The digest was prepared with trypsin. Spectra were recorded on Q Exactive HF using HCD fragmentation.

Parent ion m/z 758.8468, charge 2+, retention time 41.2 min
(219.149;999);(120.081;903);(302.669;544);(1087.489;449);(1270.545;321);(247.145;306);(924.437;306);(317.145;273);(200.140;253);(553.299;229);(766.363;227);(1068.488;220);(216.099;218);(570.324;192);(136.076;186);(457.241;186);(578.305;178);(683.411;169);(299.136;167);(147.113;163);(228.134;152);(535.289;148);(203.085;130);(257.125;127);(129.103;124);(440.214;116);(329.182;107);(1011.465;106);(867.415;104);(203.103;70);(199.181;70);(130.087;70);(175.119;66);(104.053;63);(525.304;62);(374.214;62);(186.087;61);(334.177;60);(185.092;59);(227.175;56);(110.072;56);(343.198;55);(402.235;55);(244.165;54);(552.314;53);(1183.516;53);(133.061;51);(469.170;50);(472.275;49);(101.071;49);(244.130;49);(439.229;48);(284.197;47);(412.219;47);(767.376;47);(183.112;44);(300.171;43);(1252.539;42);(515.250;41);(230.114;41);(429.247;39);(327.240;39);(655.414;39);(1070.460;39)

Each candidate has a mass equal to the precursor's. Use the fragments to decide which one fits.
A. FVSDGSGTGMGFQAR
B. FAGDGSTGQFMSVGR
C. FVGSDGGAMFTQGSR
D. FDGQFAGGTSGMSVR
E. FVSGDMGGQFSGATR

Which one? A, FVSDGSGTGMGFQAR.

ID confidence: firm
Assigned peaks: 101.071 [Q immonium] | 104.053 [M immonium] | 120.081 [F immonium] | 175.119 [y1] | 216.099 [internal-GTG] | 219.149 [a2] | 247.145 [b2] | 334.177 [b3] | 374.214 [y3] | 578.305 [y5] | 766.363 [y7] | 867.415 [y8] | 924.437 [y9] | 1011.465 [y10] | 1068.488 [y11] | 1183.516 [y12] | 1252.539 [y13-18] | 1270.545 [y13]